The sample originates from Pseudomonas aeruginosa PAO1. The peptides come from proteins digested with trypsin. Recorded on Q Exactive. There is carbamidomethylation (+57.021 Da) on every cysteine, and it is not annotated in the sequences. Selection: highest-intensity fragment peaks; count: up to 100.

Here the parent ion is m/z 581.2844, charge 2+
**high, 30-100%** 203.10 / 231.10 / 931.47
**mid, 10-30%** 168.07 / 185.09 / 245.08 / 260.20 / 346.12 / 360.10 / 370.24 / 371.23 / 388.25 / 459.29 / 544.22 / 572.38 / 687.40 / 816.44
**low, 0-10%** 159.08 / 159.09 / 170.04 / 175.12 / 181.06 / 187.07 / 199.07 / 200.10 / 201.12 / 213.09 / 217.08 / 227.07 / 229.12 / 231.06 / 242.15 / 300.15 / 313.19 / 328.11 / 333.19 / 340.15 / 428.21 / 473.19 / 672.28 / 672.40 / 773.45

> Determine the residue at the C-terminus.
K, lysine.

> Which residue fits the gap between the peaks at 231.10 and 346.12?
The gap amounts to 115.02; the matching residue is aspartate (D) at residue mass 115.03.

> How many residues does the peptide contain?
Length: 10 residues.

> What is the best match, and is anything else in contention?
TEDEDLAQIK
Posterior probability: 99%
Close rivals: none close

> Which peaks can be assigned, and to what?
a2 203.10 | y8 931.47 | b2 231.10 | y4 459.29 | y6 687.40 | internal-DED 360.10 | y2 260.20 | y7 816.44 | y5 572.38 | internal-ED 245.08 | y3-NH3 371.23 | y3 388.25 | b3 346.12 | y3-H2O 370.24 | internal-DEDL 473.19 | internal-DLAQ 428.21 | internal-AQ 200.10 | internal-ED-CO 217.08 | b2-H2O 213.09 | internal-LAQ 313.19 | internal-DL 229.12 | internal-DLA 300.15 | b3-H2O 328.11 | internal-ED-H2O 227.07 | internal-QI 242.15 | internal-DL-CO 201.12